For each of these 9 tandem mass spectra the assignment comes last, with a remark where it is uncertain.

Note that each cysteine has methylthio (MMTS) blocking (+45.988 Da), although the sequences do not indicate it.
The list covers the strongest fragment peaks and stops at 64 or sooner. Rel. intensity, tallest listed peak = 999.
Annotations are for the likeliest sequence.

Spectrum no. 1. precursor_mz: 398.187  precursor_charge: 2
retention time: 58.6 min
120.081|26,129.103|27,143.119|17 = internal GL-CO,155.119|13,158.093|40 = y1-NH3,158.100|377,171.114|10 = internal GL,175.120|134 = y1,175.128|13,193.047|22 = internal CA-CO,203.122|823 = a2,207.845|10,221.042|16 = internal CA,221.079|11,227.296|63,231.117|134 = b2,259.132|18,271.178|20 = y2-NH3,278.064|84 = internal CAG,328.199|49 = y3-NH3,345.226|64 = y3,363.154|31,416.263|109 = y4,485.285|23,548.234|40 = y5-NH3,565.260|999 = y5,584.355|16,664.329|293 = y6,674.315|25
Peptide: MVCAGLR, near certain
Modifications: only the fixed ones
Cleavage: one end was not made by the enzyme
Order not fixed by the main ion series: G5-L6

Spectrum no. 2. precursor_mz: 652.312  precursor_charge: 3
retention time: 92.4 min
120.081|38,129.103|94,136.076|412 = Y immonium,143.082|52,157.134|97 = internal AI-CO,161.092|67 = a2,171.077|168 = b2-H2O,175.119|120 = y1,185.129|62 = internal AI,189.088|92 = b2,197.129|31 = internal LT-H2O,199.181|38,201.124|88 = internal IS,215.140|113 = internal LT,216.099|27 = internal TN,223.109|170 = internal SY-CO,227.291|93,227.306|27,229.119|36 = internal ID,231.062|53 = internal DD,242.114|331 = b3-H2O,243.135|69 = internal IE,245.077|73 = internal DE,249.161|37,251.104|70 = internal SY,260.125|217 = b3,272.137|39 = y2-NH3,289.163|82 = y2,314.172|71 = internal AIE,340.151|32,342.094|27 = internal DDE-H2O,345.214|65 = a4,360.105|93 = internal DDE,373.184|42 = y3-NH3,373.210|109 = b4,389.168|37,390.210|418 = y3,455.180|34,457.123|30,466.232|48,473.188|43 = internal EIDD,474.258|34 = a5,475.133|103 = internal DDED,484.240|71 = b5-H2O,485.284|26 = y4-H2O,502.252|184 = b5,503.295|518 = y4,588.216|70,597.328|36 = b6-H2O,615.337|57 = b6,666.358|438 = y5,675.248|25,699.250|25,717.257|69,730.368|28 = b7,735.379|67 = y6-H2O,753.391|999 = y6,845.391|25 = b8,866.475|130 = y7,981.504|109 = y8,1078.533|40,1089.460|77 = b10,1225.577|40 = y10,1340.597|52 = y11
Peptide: STAIEIDDEDISYLTNR, near certain
Modifications: none
Cleavage: one end was not made by the enzyme
Order not fixed by the main ion series: S1-T2

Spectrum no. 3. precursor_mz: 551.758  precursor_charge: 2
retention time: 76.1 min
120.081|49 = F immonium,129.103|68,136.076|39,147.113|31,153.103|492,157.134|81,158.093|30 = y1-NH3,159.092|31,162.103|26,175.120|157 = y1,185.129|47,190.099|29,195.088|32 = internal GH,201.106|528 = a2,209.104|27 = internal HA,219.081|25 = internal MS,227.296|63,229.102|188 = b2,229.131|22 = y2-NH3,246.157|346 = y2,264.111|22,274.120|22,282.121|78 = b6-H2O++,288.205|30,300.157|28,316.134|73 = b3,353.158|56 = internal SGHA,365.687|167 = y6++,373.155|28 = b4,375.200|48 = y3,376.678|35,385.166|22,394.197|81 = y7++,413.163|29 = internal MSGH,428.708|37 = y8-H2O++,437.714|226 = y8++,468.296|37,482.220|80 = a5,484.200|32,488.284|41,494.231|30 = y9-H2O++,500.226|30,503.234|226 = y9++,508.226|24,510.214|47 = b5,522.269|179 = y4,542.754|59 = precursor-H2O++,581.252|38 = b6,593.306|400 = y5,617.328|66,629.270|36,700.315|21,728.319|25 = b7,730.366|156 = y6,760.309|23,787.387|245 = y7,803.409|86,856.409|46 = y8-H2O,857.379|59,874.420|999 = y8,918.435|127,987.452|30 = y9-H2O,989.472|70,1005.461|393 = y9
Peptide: PMSGHAFEAR, near certain
Modifications: none
Cleavage: one end was not made by the enzyme
Order not fixed by the main ion series: none

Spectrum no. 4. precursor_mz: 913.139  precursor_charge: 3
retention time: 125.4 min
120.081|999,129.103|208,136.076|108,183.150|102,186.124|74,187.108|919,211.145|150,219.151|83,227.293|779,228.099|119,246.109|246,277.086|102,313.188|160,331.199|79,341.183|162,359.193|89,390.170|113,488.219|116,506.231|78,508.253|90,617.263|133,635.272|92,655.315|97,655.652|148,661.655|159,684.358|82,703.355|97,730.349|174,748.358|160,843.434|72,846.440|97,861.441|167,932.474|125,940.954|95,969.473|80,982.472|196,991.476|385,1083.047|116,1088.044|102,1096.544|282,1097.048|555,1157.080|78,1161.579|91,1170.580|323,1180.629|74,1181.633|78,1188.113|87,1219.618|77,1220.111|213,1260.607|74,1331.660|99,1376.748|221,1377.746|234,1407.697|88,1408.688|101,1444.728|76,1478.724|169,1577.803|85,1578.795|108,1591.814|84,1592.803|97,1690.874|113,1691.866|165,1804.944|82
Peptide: unassigned

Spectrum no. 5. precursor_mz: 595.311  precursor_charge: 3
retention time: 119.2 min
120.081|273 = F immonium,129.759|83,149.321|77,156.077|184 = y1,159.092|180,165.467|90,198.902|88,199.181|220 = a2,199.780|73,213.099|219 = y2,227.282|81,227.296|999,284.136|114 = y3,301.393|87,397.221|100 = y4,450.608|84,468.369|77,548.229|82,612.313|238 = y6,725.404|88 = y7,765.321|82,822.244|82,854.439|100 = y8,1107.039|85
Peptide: LLDPGSSFLELSQLAGH, very likely
Modifications: none
Protein: Methylcrotonoyl-CoA carboxylase beta chain, mitochondrial (MCCB, Q9LDD8)
Location: 109-125
Cleavage: one end was not made by the enzyme
Order not fixed by the main ion series: L1-L9, S12-Q13

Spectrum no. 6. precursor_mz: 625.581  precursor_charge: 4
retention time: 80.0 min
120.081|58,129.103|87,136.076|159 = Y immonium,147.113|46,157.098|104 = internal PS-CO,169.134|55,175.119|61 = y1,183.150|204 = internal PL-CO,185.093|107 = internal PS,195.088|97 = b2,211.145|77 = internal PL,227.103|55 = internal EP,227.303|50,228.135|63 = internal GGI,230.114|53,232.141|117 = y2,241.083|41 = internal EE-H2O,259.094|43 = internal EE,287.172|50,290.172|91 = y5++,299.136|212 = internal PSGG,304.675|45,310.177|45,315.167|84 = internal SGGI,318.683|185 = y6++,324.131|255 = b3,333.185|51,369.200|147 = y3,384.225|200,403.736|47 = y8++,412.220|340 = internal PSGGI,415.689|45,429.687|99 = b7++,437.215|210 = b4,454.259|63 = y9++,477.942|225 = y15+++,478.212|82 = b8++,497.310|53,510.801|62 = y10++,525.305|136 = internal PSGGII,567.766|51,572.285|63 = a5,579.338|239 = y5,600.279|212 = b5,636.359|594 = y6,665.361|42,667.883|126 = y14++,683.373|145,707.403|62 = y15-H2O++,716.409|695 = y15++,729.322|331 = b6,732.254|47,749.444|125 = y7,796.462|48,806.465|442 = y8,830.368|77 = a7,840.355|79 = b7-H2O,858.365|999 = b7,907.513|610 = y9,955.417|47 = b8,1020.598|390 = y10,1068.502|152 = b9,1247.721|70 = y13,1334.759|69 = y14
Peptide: GHELYEEPLPSGGIITGIGPIHGR, near certain
Modifications: none
Protein: Methylcrotonoyl-CoA carboxylase beta chain, mitochondrial (MCCB, Q9LDD8)
Location: 124-147
Cleavage: one end was not made by the enzyme
Order not fixed by the main ion series: G1-H2, G12-I14, P20-I21

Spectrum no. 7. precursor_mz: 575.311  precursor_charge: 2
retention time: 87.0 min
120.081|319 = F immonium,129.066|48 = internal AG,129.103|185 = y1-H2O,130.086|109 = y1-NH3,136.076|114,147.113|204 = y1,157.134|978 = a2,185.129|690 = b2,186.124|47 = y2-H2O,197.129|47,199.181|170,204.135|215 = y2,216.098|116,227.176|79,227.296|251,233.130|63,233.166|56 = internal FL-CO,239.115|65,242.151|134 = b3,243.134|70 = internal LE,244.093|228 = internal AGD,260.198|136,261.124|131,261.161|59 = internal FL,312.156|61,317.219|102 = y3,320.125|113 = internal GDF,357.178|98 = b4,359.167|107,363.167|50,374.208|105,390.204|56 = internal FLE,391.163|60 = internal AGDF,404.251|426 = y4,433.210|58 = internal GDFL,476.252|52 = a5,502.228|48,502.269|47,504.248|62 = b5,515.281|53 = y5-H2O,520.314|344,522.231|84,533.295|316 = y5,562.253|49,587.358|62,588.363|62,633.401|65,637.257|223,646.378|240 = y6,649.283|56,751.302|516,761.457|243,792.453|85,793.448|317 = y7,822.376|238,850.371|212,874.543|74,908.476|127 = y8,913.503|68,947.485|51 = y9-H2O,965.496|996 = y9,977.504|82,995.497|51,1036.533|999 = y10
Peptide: IAGDFLESLGK, near certain
Modifications: none
Cleavage: one end was not made by the enzyme
Order not fixed by the main ion series: none

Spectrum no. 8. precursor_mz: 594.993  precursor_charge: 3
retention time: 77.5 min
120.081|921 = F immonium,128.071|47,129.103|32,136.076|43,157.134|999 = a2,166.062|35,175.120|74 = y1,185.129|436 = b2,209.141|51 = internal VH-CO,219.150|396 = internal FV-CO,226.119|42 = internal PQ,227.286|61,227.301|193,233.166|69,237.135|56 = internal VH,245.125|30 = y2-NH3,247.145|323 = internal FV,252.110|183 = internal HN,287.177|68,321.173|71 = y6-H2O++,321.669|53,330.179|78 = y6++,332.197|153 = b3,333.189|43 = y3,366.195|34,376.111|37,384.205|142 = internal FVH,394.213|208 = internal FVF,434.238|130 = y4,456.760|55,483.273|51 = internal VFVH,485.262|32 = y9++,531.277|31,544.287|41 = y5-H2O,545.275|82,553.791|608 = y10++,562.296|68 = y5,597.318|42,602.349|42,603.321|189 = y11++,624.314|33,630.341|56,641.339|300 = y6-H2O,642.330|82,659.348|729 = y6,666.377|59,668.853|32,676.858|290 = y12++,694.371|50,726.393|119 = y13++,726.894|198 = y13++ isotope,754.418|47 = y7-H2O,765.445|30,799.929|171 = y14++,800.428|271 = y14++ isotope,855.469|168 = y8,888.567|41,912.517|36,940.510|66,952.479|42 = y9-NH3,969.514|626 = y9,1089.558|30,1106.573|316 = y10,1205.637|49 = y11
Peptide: ALFVFVHNT(-h2o)LPQTASR, likely

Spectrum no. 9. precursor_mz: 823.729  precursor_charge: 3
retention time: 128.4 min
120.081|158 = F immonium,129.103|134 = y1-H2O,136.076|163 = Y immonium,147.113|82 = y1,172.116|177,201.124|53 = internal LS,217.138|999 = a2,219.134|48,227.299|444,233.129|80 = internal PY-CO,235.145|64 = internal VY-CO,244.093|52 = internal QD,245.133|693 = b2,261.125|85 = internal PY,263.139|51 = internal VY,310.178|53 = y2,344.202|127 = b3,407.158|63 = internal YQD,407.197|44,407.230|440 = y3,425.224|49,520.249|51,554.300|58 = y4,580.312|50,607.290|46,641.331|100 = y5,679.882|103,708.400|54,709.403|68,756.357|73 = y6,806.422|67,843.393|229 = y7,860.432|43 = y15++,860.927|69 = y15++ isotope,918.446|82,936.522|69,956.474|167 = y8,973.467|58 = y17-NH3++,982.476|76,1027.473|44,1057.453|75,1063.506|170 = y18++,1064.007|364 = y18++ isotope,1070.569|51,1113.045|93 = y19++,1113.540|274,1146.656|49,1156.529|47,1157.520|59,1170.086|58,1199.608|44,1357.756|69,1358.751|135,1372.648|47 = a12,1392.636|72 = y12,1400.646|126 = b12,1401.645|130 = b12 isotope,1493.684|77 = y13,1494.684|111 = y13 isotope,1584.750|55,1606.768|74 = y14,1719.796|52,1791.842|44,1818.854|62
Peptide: MLVYQDLLTGDELLSDSFPYK with a sodium ion in place of a proton (+21.982 Da); the site is not settled, very likely

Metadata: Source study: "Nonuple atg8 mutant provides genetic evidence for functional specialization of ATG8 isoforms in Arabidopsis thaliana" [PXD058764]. Sample species: Arabidopsis thaliana. Sample details: strain: Col-0; material: seedlings, 7-day-old; extract: streptavidin pull-down of biotinylated proteins, on-bead trypsin digest. The protease used was trypsin. Measured on Orbitrap Exploris 480 (HCD).